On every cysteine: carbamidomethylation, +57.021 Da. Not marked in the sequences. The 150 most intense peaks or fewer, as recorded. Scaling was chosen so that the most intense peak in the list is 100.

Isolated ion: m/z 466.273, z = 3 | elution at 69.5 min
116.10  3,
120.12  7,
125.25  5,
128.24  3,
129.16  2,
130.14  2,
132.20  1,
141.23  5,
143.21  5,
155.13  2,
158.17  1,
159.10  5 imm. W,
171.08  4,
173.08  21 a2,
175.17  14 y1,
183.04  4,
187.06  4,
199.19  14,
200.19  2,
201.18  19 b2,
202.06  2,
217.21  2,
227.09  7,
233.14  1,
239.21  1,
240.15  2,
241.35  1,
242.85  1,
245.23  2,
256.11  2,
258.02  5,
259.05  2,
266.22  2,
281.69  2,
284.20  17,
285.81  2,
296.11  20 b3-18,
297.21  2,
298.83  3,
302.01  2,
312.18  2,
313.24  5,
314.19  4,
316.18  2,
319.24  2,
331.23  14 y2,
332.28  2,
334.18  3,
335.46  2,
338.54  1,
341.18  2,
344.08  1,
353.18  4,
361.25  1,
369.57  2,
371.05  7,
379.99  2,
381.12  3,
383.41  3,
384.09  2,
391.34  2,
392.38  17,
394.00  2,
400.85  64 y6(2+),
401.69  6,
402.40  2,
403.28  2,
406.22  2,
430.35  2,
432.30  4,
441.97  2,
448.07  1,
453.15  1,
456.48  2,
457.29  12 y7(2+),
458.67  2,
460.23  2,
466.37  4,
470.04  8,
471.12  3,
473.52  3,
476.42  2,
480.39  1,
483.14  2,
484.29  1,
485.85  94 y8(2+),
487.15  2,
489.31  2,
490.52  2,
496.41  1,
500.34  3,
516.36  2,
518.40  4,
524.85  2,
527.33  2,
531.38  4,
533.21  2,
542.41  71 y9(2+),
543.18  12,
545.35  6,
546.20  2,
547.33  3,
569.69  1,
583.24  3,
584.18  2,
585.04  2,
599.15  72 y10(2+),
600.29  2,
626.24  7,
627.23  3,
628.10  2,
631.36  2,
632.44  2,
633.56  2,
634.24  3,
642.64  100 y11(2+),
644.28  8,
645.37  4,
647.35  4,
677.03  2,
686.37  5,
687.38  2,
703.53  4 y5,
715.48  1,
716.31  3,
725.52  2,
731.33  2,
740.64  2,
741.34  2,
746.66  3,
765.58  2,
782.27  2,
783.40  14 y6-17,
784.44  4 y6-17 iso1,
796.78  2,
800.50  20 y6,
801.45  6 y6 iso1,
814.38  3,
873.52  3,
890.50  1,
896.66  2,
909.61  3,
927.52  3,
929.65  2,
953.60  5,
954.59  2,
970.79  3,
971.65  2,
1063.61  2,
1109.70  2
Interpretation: LSLIGIPWGERR (prob. 99%)
Modified residues: none; Backbone bonds with an ion: 9 of 11; Protein match: Uncharacterized protein (KEC54_08730, A0AAX3WJ37); Protein positions: 429-440; Species: Methylorubrum extorquens; Order taken from the database: W8-E10

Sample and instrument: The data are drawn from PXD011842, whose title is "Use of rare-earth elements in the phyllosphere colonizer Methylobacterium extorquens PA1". The sample comes from Methylorubrum extorquens PA1. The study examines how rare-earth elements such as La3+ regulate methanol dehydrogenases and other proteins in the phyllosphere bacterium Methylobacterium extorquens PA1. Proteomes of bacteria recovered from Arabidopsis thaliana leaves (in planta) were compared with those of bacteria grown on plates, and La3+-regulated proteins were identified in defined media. Recorded for this sample: strain: PA1; material: bacterial cells. The protease used was trypsin. Setup: Orbitrap Fusion, HCD. Fragments were measured at unit resolution, so match them within 0.5 m/z.